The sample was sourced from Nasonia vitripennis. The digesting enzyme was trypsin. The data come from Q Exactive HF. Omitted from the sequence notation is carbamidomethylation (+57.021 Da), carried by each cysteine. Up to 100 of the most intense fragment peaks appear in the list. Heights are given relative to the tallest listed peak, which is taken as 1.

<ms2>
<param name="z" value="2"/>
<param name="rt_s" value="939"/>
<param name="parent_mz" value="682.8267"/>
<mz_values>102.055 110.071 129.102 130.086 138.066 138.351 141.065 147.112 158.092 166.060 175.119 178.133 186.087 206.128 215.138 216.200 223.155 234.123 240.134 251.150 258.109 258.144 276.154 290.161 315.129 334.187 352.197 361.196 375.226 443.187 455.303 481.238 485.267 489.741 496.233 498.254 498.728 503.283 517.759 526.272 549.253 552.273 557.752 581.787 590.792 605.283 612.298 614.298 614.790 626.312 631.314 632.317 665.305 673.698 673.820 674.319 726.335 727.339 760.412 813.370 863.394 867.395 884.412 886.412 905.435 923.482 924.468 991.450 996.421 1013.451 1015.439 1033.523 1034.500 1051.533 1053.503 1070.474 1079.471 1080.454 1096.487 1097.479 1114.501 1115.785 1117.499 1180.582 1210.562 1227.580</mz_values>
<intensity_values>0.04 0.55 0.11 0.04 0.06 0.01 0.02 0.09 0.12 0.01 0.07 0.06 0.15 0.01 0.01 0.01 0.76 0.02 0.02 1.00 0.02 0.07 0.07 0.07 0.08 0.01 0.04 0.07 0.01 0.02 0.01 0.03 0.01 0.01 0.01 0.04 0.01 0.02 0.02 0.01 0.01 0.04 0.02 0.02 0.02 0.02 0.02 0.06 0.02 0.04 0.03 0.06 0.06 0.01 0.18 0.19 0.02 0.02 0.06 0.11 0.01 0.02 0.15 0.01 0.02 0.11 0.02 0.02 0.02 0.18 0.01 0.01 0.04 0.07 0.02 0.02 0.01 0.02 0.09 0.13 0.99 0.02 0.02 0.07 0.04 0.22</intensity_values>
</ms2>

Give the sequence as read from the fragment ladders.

The precursor ion (m/z 682.8267, charge 2+) has a neutral mass of 1363.639 Da.

For the y series, read from the C-terminus and start from water plus a proton (19.018):
y1 175.119: +156.101 = R
y2 361.196: +186.077 = W
y3 498.254: +137.058 = H
y4 612.298: +114.044 = N
y5 726.335: +114.037 = N
y6 813.370: +87.035 = S
y7 884.412: +71.042 = A
y8 1013.451: +129.039 = E
y9 1114.501: +101.050 = T
y10 1227.580: +113.079 = L/I
Last y -> MH+ (whole peptide): 137.07 = H

b-ion series, N-terminus onward, starting at 1.007 (a proton):
b2 251.150: +250.143 = a gap that may be H + L/I (this step gives no order)
b3 352.197: +101.047 = T
b4 481.238: +129.041 = E
b5 552.273: +71.035 = A
b 867.395: +315.122 = a gap that may be E + W (this step gives no order)
Difference between MH+ less water and the last b ion: 479.24 = a gap, left open

Calculated mass 1363.638 Da; matched peptide HLTEASNNHWR. These steps cannot tell L from I.

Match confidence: 99%
Peak assignments: 102.055 immonium E, 110.071 immonium H, 158.092 y1-NH3, 175.119 y1, 215.138 int. LT, 223.155 a2, 251.150 b2, 334.187 b3-H2O, 352.197 b3, 361.196 y2, 481.238 b4, 498.254 y3, 552.273 b5, 557.752 y9^2, 605.283 y10-H2O^2, 612.298 y4, 614.298 y10^2, 673.820 precursor-H2O^2, 674.319 precursor-NH3^2, 726.335 y5, 813.370 y6, 867.395 b8, 884.412 y7, 996.421 y8-NH3, 1013.451 y8, 1096.487 y9-H2O, 1097.479 y9-NH3, 1114.501 y9, 1210.562 y10-NH3, 1227.580 y10
Likely co-fragmented peptide: NAEQYKEQVEK, 2+, precursor 683.34. Ions: 147.112 y1, 186.087 b2, 276.154 y2, 315.129 b3, 375.226 y3, 443.187 b4, 503.283 y4, 760.412 y6, 923.482 y7, 991.450 b8, 1051.533 y8, 1180.582 y9